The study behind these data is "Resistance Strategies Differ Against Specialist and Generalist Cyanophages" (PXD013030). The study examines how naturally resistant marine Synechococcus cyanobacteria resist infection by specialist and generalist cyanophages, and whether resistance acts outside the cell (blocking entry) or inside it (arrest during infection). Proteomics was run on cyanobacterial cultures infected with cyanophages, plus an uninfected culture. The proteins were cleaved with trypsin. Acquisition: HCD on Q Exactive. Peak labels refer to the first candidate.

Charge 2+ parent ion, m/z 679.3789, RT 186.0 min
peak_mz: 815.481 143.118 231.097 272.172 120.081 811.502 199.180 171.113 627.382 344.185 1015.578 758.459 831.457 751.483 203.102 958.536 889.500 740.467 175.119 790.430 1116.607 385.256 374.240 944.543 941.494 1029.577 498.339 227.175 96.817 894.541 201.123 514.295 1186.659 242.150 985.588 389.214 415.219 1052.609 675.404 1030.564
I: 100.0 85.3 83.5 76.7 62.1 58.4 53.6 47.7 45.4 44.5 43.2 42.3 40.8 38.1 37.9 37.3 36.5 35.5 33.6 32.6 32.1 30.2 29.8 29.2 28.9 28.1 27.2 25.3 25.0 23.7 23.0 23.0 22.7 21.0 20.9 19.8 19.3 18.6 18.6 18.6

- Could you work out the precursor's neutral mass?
  It is 1356.743 Da, since (m/z − 1.00728) × 2 gives that value.

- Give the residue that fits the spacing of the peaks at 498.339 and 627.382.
  The interval measures 129.043 and matches glutamate (E), residue mass 129.043.

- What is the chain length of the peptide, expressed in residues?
  13 residues long.

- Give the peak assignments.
  y1 175.119, y2 272.172, y3 385.256, y4 498.339, y5 627.382, y6 740.467, y7 811.502, y8 958.536, y9 1029.577, y10 1116.607, b3 242.150, y8-CH4SO 894.541, y10-CH4SO 1052.609

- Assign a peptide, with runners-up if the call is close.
  - GALSAM[Oxidation]ALELLPR, 0.99

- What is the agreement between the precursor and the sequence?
  Compared with the calculated m/z (679.3790), the error amounts to -0.2 ppm.